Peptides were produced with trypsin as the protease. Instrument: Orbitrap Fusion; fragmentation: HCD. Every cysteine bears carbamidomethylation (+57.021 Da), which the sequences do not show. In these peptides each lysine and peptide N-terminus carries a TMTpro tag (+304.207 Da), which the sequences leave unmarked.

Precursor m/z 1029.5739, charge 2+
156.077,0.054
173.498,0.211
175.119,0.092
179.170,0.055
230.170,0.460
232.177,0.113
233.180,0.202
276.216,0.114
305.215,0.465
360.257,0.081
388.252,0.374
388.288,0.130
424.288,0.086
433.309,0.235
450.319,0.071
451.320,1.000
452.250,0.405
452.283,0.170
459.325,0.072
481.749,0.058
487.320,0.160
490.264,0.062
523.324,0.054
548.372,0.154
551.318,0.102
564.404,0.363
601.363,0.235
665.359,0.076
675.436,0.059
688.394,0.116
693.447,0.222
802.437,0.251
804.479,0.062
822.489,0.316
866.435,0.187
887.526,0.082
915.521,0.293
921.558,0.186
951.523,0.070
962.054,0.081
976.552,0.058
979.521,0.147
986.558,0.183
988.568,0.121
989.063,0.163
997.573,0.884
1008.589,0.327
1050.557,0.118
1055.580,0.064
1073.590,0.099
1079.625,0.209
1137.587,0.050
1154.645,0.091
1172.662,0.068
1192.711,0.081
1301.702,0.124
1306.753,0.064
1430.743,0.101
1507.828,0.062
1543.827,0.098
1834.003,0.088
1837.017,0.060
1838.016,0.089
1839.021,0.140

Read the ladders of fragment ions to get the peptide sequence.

Precursor (2+) at m/z 1029.5739: neutral mass 2057.133 Da.

We read the y series from the C-terminus, starting from water plus a proton (19.018):
y1 451.320: +432.302 = K(+304.21)
y2 564.404: +113.084 = L/I
y3 693.447: +129.043 = E
y4 822.489: +129.042 = E
y5 921.558: +99.069 = V
y6 1008.589: +87.031 = S
y7 1079.625: +71.036 = A
y8 1192.711: +113.086 = L/I
y9 1306.753: +114.042 = N
y11 1507.828: +201.075 = a gap that fits N + S (order open)
End of the y ladder to MH+: 550.31 = a gap that fits M(+15.99) + V, after taking off the terminal +304.21 (order open)

b series, read from the N-terminus, beginning at a proton (1.007):
b1 452.250: +451.243 = M(+15.99) with the terminal +304.21
b2 551.318: +99.068 = V
b3 665.359: +114.041 = N
b5 866.435: +201.076 = a gap that fits N + S (order open)
b6 979.521: +113.086 = L/I
b7 1050.557: +71.036 = A
b8 1137.587: +87.030 = S

The complement of y 1306.753 lies 87.04 from b 665.359: S

Match: M[Oxidation]VNSNLASVEELK, calculated mass 2057.132 Da. The masses do not tell L from I, so that choice is not read from the ladders.

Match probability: 99%
Peak identities: 305.215 intact tag, 433.309 y1-H2O+, 451.320 y1+, 452.250 b1+, 487.320 b2-CH4SO+, 523.324 a2+, 551.318 b2+, 564.404 y2+, 601.363 b3-CH4SO+, 665.359 b3+, 675.436 y3-H2O+, 688.394 y10-H2O++, 693.447 y3+, 802.437 b5-CH4SO+, 804.479 y4-H2O+, 822.489 y4+, 866.435 b5+, 915.521 b6-CH4SO+, 921.558 y5+, 951.523 a6+, 979.521 b6+, 986.558 b7-CH4SO+, 997.573 precursor-CH4SO++, 1008.589 y6+, 1050.557 b7+, 1073.590 b8-CH4SO+, 1079.625 y7+, 1137.587 b8+, 1172.662 b9-CH4SO+, 1192.711 y8+, 1301.702 b10-CH4SO+, 1306.753 y9+, 1430.743 b11-CH4SO+, 1507.828 y11+, 1543.827 b12-CH4SO+